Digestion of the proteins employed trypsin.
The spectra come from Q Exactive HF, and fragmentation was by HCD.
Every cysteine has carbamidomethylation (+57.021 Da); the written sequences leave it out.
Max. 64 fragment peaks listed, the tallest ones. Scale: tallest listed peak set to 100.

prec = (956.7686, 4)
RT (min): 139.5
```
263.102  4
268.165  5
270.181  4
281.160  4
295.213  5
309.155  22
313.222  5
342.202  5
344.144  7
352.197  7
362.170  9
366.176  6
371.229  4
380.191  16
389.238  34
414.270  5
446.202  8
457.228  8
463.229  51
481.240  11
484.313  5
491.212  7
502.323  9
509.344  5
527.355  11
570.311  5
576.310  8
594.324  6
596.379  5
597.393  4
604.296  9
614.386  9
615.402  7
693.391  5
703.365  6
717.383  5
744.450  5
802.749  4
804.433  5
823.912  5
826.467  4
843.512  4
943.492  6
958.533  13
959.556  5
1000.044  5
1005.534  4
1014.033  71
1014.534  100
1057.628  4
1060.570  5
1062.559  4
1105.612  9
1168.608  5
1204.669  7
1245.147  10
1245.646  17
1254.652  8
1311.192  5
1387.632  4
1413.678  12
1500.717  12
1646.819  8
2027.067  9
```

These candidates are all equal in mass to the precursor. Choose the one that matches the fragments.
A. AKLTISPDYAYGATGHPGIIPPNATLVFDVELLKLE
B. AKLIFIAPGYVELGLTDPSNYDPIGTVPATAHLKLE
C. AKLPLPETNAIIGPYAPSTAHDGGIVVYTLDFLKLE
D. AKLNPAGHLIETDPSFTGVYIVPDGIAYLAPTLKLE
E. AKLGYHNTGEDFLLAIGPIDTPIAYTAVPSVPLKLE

Option A: AKLTISPDYAYGATGHPGIIPPNATLVFDVELLKLE. Matching the b and y ions to the spectrum gives 19 for A, 3 for B, 3 for C, 3 for D and 4 for E.

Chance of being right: 99%
Identified fragments:
ion	m/z
y3	389.24
y4	502.32
y5	615.40
y6	744.45
y7	843.51
y9	1105.61
y10	1204.67
b3	313.22
b4	414.27
b5	527.36
b6	614.39
b8	826.47
b10	1060.57
b16	1646.82
b16++	823.91
b20	2027.07
b20++	1014.03
b21++	1062.56
b24+++	802.75
y3-H2O	371.23
y4-H2O	484.31
y5-H2O	597.39
y10-NH3++	594.32
b3-H2O	295.21
b5-H2O	509.34
b6-H2O	596.38
b25-H2O++	1245.15
b25-NH3++	1245.65
FD internal	263.10
PGI internal	268.17
PPN internal	309.16
VEL internal	342.20
DVE internal	344.14
VFD internal	362.17
PPNA internal	380.19
DVEL internal	457.23
PPNAT internal	481.24
FDVE internal	491.21
b20++ isotope	1014.53